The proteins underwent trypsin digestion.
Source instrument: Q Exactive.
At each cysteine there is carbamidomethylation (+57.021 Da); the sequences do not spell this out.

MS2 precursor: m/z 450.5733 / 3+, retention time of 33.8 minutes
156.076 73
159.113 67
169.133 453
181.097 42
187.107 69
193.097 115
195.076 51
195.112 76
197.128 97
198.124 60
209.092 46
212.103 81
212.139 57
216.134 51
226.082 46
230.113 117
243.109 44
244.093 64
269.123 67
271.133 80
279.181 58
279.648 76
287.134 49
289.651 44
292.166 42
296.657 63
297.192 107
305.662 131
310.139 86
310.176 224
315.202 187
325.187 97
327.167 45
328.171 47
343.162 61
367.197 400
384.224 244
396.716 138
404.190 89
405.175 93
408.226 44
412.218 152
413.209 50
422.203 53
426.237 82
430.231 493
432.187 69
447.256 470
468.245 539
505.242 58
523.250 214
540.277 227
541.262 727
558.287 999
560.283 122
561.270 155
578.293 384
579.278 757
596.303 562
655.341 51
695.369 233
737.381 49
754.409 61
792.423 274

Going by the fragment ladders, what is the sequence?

From precursor m/z 450.5733 and charge 3+, the neutral mass comes to 1348.698 Da.

y ladder, read from the C-terminal end, beginning with water plus a proton (19.018):
y2 310.176: +291.158 = possibly K + Y (order not shown)
y3 367.197: +57.021 = G
y4 468.245: +101.048 = T
y5 596.303: +128.058 = Q
y6 695.369: +99.066 = V
y7 792.423: +97.054 = P
Between the last y ion and the whole peptide (MH+): 557.28 = a gap (residues unknown)

The b series goes from the N-terminus, and its starting value is a proton (1.007):
b2 216.134: +215.127 = possibly K + S (order not shown)
b3 315.202: +99.068 = V
b4 430.231: +115.029 = D
b5 558.287: +128.056 = Q
b6 655.341: +97.054 = P
b7 754.409: +99.068 = V

The steps fix (215.127 Da)VDQPVQTG(291.158 Da), where a mass stands for residues that they leave open.

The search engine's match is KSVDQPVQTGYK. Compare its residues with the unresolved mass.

KS accounts for the 215.127 gap (calc. 215.127).
YK accounts for the 291.158 gap (calc. 291.158).
Whole peptide: calculated 1348.699 Da, measured 1348.698.

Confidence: high
Explained peaks: 159.113 is internal SV-CO | 169.133 is internal PV-CO | 187.107 is internal SV | 197.128 is internal PV | 198.124 is b2-H2O | 212.103 is internal QT-H2O | 216.134 is b2 | 230.113 is internal QT | 244.093 is internal DQ | 269.123 is internal QTG-H2O | 271.133 is b5-NH3(2+) | 279.648 is b5(2+) | 287.134 is internal QTG | 289.651 is y5-H2O(2+) | 292.166 is y2-H2O | 297.192 is b3-H2O | 310.176 is y2 | 315.202 is b3 | 325.187 is internal QPV | 328.171 is b6(2+) | 343.162 is internal VDQ | 367.197 is y3 | 396.716 is y7(2+) | 412.218 is b4-H2O | 426.237 is internal PVQT | 430.231 is b4 | 468.245 is y4 | 540.277 is b5-H2O | 541.262 is b5-NH3 | 558.287 is b5 | 578.293 is y5-H2O | 579.278 is y5-NH3 | 596.303 is y5 | 655.341 is b6 | 695.369 is y6 | 737.381 is b7-NH3 | 754.409 is b7 | 792.423 is y7